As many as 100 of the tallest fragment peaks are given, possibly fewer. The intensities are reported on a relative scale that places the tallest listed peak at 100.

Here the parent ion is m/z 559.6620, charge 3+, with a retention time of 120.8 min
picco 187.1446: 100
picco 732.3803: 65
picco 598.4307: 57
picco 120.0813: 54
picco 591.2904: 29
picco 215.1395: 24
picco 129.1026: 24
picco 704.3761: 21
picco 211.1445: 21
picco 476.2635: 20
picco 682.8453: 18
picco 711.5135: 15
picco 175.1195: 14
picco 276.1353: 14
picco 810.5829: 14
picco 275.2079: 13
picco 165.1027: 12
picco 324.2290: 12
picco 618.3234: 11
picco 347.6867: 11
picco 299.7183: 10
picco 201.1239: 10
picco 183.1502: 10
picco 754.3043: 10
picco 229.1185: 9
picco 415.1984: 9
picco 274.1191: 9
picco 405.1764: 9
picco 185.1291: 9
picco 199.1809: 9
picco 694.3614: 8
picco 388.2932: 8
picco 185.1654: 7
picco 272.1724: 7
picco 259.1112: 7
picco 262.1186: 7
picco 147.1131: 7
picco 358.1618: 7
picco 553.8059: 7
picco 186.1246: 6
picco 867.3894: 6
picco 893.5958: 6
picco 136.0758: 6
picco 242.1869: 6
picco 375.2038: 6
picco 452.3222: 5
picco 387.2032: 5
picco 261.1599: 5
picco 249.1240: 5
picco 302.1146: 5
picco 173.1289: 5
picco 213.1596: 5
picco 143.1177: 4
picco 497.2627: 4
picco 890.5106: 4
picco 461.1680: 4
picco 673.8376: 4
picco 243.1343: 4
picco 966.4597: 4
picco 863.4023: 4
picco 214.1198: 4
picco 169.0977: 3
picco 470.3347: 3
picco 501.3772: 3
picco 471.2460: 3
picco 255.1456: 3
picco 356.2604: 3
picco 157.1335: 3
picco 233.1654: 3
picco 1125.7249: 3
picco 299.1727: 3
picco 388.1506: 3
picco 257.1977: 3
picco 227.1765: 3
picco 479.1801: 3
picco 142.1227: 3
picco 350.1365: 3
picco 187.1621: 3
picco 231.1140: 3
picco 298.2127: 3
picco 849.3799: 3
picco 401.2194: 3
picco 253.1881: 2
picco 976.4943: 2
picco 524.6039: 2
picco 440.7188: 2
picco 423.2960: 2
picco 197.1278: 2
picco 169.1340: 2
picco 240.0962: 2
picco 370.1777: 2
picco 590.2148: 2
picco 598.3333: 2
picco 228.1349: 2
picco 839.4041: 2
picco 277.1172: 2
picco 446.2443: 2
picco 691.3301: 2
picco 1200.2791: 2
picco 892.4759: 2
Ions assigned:
147.11: y1 +K
275.21: y2 +K
388.29: y3 +I
501.38: y4 +L
598.43: y5 +P
299.72: y5^2
711.51: y6 +I
356.26: y6^2
810.58: y7 +V
1125.72: y10 +SDI
276.14: b2 +FQ
405.18: b3 +E
754.30: b6 +FSD
867.39: b7 +I
966.46: b8 +V
129.10: y1-H2O
257.20: y2-H2O
259.11: b2-NH3
388.15: b3-NH3
849.38: b7-H2O
324.23: int(IPL)
350.14: int(FSD)
423.30: int(IVIP)
452.32: int(PLIK)
479.18: int(EFSD)
120.08: imm F
Suggested sequence: FQEFSDIVIPLIKK (confidence 99%)
PTMs: none
Share of listed intensity explained: 32%
Bond coverage: 11 of 13
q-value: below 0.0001
Protein match: Proteasome adapter and scaffold protein ECM29 (Ecpas, Q6PDI5)
Protein positions: 1646-1659
Protein's organism: Mus musculus
Measured neutral mass: 1675.964 Da
Residues whose order the peaks leave open: F1-Q2, S5-D6

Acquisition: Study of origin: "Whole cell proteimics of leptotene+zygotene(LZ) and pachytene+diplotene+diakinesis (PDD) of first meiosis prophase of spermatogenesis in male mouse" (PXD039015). Sample organism: Mus musculus. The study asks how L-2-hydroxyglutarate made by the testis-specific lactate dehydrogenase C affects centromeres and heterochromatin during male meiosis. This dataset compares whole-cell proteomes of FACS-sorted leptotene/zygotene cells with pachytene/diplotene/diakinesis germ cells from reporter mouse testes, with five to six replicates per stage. Proteolysis was carried out with trypsin. Data were collected with HCD fragmentation on Q Exactive Plus.